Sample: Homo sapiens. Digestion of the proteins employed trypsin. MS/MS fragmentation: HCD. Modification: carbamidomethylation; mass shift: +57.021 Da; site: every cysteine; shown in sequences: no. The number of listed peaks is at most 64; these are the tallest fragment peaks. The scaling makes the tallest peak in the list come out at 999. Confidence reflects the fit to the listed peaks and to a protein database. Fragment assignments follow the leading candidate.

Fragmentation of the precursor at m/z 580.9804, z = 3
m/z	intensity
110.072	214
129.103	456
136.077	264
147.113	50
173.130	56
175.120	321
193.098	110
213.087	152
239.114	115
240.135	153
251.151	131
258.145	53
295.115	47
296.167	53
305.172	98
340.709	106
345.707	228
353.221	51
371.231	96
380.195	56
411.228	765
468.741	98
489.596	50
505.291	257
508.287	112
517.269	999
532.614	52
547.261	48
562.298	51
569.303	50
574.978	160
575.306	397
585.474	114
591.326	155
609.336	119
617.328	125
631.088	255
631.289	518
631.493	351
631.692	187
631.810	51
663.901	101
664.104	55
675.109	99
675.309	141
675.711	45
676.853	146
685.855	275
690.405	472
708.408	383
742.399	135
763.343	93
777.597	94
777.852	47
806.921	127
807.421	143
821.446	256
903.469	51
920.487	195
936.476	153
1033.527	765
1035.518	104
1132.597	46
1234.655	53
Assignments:
- y8++, 517.269
- y6++, 411.228
- y8, 1033.527
- y5, 690.405
- precursor-NH3+++, 575.306
- b6, 708.408
- y1, 175.120
- y11++, 685.855
- y3, 505.291
- y6, 821.446
- y5++, 345.707
- immonium H, 110.072
- b8, 920.487
- precursor-H2O+++, 574.978
- b5-H2O, 591.326
- y7, 936.476
- b2-H2O, 240.135
- int. PD, 213.087
- y11-H2O++, 676.853
- y13++ M+1, 807.421
- y12++, 742.399
- int. IH, 251.151
- y13++, 806.921
- y10++, 617.328
- b5, 609.336
- int. HT, 239.114
- b4, 508.287
- y7++, 468.741
- b5++, 305.172
- b3, 371.231
- int. EIH, 380.195
- b5-H2O++, 296.167
- b2, 258.145
- b3-H2O, 353.221
- b8-NH3, 903.469
- y9, 1132.597
Sequences that fit:
1. KEIHTVPDMGKW[Oxidation]KR (85%)
2. KEIHTVPDM[Oxidation]GKWKR (10%)
These differ only in where the modification sits.
Modified residues: oxidation on W12
Formula: C77H125N23O21S
Calculated monoisotopic mass: 1739.9141 Da
Mass error: +3.0 ppm
Bond coverage: 11 of 13
Protein match: Serine/threonine-protein phosphatase 2A activator (PTPA, Q15257)
Organism: Homo sapiens
Neutral mass: 1739.919 Da
Order not shown by the fragments: G10-K11, W12-K13